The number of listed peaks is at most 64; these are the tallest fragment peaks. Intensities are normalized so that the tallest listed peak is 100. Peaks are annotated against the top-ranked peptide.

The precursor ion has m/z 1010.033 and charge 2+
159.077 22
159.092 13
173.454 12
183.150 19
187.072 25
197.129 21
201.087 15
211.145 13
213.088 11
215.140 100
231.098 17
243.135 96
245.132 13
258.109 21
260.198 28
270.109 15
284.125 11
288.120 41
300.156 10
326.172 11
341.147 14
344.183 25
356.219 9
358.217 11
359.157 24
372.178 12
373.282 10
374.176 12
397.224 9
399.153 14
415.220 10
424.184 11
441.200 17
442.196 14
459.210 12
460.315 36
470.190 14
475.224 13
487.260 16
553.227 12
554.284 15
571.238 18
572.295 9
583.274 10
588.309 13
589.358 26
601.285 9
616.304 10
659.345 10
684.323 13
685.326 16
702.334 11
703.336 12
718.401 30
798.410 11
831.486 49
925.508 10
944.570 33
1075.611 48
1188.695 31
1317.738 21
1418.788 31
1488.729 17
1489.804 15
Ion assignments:
- y2 +LK, 260.198
- y3 +I, 373.282
- y4 +S, 460.315
- y5 +E, 589.358
- y6 +E, 718.401
- y7 +L, 831.486
- y8 +I, 944.570
- y9 +M, 1075.611
- y10 +I, 1188.695
- y11 +E, 1317.738
- y12 +T, 1418.788
- b2 +LE, 243.135
- b3 +T, 344.183
- b6 +GEA, 601.285
- b7 +T, 702.334
- b3-H2O, 326.172
- b6-H2O, 583.274
- b7-H2O, 684.323
- a2, 215.140
- TG internal, 159.077
- GE internal, 187.072
- EA internal, 201.087
- ET-H2O internal, 213.088
- ET internal, 231.098
- IM internal, 245.132
- GEA internal, 258.109
- ETG-H2O internal, 270.109
- ETG internal, 288.120
- ILE internal, 356.219
- IMI internal, 358.217
- TGEA internal, 359.157
- LEE internal, 372.178
- EIM internal, 374.176
- ATEI internal, 415.220
- LEES internal, 459.210
- TEIM internal, 475.224
- EIMI internal, 487.260
Matches:
#1 LETGEATEIMILEESILK	firm, 99%
PTMs: none | Share of listed intensity explained: 72% | Bond coverage: 13 of 17 | Organism: Fusobacterium nucleatum | Measured neutral mass: 2018.051 Da | Order taken from the database: L1-E2, G4-A6, L17-K18

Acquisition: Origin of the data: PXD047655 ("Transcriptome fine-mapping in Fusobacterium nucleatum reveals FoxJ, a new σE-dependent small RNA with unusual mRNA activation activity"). Species of origin: Fusobacterium nucleatum subsp. nucleatum ATCC 23726. Conditions of this sample: strain: ATCC 23726; material: cells; genome: NZ_CP028109.1. Proteins were cut into peptides with trypsin. Run on Orbitrap Fusion, fragmented with HCD.